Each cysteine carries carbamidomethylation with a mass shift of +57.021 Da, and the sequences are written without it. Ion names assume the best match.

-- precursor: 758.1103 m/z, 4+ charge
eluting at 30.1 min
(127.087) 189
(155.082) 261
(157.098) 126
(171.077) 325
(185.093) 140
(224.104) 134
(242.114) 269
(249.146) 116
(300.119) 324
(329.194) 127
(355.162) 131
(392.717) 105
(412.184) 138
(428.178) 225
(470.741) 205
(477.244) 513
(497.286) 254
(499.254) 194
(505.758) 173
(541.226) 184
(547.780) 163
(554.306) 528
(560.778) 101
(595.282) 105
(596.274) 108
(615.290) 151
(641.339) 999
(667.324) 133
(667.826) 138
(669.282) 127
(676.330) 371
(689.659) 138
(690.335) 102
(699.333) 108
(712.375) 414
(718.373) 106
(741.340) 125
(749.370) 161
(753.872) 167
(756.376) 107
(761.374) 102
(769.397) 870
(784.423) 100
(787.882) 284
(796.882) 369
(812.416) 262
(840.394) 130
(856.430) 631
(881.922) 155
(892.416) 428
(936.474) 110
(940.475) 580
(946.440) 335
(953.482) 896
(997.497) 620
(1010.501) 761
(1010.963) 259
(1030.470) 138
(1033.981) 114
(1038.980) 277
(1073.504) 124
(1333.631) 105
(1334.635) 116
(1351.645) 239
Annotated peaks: GP-CO internal = 127.087, GP internal = 155.082, SP-CO internal = 157.098, P(+15.99)G internal = 171.077, SP internal = 185.093, GSP-H2O internal = 224.104, GSP internal = 242.114, y5++ = 249.146, P(+15.99)GE internal = 300.119, y3+ = 329.194, PP(+15.99)GS internal = 355.162, EQGP internal = 412.184, P(+15.99)GEQ internal = 428.178, b9++ = 470.741, y11++ = 477.244, y5+ = 497.286, b10++ = 499.254, y12++ = 505.758, PGSP(+15.99)GE internal = 541.226, b11++ = 547.780, y6+ = 554.306, y13-H2O++ = 560.778, y7+ = 641.339, b14-H2O++ = 667.324, b14-H2O++ 13C = 667.826, b14++ = 676.330, b7+ = 699.333, y8+ = 712.375, y9+ = 769.397, a8+ = 784.423, b17-H2O++ = 787.882, b17++ = 796.882, b8+ = 812.416, y10+ = 856.430, b19++ = 881.922, b9+ = 940.475, b20++ = 946.440, y11+ = 953.482, b10+ = 997.497, y12+ = 1010.501, b22-NH3++ = 1030.470, b22++ = 1038.980, b14-H2O+ = 1333.631, b14-NH3+ = 1334.635, b14+ = 1351.645
Putative peptide: GHRGFSGLQGPP(+15.99)GSPGSP(+15.99)GEQGPSGASGPAGPR (prob. 0.65); or GHRGFSGLQGPP(+15.99)GSP(+15.99)GSPGEQGPSGASGPAGPR (prob. 0.05)
Observed mass: 3028.412 Da

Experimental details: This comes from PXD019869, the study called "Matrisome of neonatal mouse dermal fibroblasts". The biological source of the sample is Mus musculus. Sample details: material: extracellular matrix deposited by neonatal dermal fibroblasts; genotype: wild type; extract: decellularized matrix, urea solubilized, deglycosylated, Lys-C/trypsin digest. The protein sample was treated with trypsin for digestion. The instrument was LTQ Orbitrap Velos.